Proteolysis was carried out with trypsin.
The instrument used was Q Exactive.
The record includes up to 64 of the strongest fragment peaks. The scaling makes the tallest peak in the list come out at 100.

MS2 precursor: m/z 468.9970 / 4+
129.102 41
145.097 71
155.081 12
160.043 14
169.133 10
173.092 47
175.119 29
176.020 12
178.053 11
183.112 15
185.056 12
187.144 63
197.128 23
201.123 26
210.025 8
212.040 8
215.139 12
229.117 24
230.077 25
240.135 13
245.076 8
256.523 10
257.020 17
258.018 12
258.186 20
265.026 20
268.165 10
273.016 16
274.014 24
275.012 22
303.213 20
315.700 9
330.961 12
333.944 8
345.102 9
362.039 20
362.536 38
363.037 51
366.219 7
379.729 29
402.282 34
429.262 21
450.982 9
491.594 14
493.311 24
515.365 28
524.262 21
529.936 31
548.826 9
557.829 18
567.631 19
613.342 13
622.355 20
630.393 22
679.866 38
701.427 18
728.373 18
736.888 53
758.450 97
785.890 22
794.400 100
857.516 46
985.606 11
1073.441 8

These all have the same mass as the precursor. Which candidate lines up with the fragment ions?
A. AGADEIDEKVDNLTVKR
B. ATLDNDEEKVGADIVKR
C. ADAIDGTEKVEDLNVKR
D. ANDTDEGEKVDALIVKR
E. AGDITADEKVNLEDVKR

The answer is ATLDNDEEKVGADIVKR, option B. Matched b and y ions: 4 for A, 23 for B, 4 for C, 6 for D and 4 for E.

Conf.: firm
Peaks accounted for:
mz,ion
145.10,a2
155.08,b2-H2O
173.09,b2
175.12,y1
187.14,int. TL-CO
197.13,int. TL-H2O
201.12,int. LD-CO
215.14,int. TL
229.12,int. LD
230.08,int. DN
245.08,int. DE
258.19,y4++
268.17,b3-H2O
303.21,y2
315.70,y5++
345.10,int. DND
379.73,y7++
402.28,y3
429.26,y8++
491.59,y13+++
493.31,y9++
515.37,y4
529.94,y14+++
548.83,y10-H2O++
557.83,y10++
567.63,y15+++
613.34,y11-H2O++
622.36,y11++
630.39,y5
679.87,y12++
701.43,y6
728.37,y13-NH3++
736.89,y13++
758.45,y7
794.40,y14++
857.52,y8
985.61,y9